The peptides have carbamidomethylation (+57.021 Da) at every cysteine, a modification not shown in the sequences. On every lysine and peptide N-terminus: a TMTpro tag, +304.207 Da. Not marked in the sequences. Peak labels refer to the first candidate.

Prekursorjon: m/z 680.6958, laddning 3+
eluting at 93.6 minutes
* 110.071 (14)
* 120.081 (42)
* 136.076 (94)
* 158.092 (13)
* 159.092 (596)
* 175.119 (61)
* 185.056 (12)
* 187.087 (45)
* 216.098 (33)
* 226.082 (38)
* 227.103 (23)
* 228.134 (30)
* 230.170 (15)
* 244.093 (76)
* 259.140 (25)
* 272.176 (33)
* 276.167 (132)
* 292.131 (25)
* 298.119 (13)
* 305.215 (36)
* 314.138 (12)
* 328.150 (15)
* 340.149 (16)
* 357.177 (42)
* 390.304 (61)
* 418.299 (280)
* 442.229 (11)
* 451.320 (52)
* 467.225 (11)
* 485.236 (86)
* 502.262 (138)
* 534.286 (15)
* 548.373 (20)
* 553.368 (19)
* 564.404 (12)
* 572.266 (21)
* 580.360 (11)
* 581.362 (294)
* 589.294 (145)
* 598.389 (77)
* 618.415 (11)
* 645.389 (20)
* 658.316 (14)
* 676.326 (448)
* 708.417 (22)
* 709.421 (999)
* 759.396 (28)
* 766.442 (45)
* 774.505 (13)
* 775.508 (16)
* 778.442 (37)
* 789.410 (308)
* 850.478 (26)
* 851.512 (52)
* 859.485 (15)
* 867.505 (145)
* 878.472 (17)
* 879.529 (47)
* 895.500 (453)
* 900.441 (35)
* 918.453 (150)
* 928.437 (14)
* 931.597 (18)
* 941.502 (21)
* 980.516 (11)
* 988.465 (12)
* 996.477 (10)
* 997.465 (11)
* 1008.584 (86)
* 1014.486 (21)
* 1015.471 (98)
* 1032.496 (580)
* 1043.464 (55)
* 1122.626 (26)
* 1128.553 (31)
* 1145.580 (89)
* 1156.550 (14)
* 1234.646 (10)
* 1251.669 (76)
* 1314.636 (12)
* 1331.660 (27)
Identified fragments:
ion	m/z
Y immonium	136.08
y1-NH3	158.09
W immonium	159.09
y1	175.12
internal NE-CO	216.10
internal NE-H2O	226.08
internal PE	227.10
internal IN	228.13
internal NE	244.09
y2-NH3	259.14
y2	276.17
internal YQ	292.13
intact tag	305.22
internal PET	328.15
internal INE	357.18
a1	390.30
b1	418.30
y4-NH3	485.24
y4	502.26
a2	553.37
y5-NH3	572.27
b2	581.36
y5	589.29
y6-H2O	658.32
y6	676.33
b3	709.42
y7	789.41
a4	867.51
b4-NH3	878.47
b4	895.50
y8-H2O	900.44
y8	918.45
b5	1008.58
y9-H2O	1014.49
y9-NH3	1015.47
y9	1032.50
b6	1122.63
y10-NH3	1128.55
y10	1145.58
b7-NH3	1234.65
b7	1251.67
y11-NH3	1314.64
y11	1331.66
Ranking:
1) IYQWINELSSPETR (prob. 99%)
PTMs: only the fixed ones; Molecular formula: C86[13C]7H143N21[15N]2O28; Calculated monoisotopic mass: 2039.0648 Da; Precursor mass error: +0.4 ppm; Share of listed intensity explained: 87%; Taxon: Rattus norvegicus

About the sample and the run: Source species: Rattus norvegicus. Proteins were subjected to digestion with trypsin. Measurements were performed with Q Exactive HF as the instrument.